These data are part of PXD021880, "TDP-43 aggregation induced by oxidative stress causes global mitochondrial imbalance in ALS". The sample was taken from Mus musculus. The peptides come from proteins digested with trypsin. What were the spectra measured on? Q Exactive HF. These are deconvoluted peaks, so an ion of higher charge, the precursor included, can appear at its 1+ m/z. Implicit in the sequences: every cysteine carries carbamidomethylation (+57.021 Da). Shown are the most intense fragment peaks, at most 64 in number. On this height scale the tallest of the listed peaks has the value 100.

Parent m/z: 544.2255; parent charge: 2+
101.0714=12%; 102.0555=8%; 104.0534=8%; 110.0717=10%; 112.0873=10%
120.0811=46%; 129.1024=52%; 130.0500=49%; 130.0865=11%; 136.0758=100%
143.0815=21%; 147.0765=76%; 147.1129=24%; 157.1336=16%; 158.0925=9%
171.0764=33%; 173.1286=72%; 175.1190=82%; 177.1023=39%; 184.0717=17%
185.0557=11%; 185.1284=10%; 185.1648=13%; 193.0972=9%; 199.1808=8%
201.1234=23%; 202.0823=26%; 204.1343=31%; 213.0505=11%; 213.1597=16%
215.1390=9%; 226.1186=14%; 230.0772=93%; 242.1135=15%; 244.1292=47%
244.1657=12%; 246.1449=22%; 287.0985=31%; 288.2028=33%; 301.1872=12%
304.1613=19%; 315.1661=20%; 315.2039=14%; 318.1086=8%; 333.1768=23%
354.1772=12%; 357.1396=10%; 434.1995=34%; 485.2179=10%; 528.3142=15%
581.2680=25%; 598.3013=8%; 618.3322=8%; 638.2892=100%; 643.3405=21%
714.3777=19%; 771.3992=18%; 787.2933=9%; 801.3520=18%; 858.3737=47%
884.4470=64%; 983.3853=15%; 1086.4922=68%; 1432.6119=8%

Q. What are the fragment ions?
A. immonium Y = 136.08; y(6) = 638.29; b(2) = 230.08; y(1) = 175.12; y(8) = 858.37; immonium F = 120.08; y(4) = 434.20; b(3) = 287.10; a(2) = 202.08; y(5) = 581.27; y(7) = 801.35; b(2)-NH3 = 213.05; immonium R-NH3 = 112.09; y(1)-NH3 = 158.09

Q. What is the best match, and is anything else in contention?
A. NDGYGFGSDR, 0.99

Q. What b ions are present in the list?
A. b2 and b3.

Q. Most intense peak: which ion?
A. The peak at m/z 136.0758 is immonium Y: the immonium ion of tyrosine.